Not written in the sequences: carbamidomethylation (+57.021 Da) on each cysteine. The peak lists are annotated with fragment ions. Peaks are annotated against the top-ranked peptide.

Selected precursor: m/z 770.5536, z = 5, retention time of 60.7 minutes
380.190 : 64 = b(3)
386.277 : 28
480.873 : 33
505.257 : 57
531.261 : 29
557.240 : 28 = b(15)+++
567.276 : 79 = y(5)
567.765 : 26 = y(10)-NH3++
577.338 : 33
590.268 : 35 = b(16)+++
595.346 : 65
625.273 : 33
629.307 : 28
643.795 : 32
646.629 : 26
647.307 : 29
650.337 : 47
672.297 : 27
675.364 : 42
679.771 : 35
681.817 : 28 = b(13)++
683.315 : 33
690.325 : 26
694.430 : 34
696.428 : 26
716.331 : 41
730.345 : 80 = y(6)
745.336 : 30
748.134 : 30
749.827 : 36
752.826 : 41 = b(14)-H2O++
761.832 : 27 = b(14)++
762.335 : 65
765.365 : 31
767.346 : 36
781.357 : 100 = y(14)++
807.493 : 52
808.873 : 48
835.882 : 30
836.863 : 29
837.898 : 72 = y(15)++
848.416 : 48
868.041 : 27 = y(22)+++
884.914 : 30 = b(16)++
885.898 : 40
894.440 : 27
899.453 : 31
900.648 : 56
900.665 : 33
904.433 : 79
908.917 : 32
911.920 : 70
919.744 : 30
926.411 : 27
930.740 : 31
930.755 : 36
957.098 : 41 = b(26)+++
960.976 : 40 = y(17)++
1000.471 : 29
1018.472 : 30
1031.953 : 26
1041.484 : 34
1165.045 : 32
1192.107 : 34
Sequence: IHEVSTVSHADADCFVCVFLSHGEGNHIYAYDAK
Chance of being right: 0.90
Mods: only the fixed ones | Molecular formula: C169H246N46O54S2 | Monoisotopic mass: 3847.7359 Da | Matched intensity: 28% | Bonds covered: 12 of 33 | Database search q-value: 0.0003 | Organism: Homo sapiens | Precursor neutral mass: 3847.732 Da
Likely interfering peptide: SPPTVLVICGPGNNGGDGLVCAR, charge 3, m/z 770.71; its peaks: 505.257 y(4) | 595.346 b(6) | 675.364 y(6) | 807.493 b(8) | 904.433 y(9) | 1018.472 y(10)

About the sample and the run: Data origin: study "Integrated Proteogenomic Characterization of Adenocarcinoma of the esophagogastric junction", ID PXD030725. The sample material stems from Homo sapiens. Sample conditions: material: esophagogastric junction tissue. The protease used was trypsin. The experiment used autoflex as its mass spectrometer.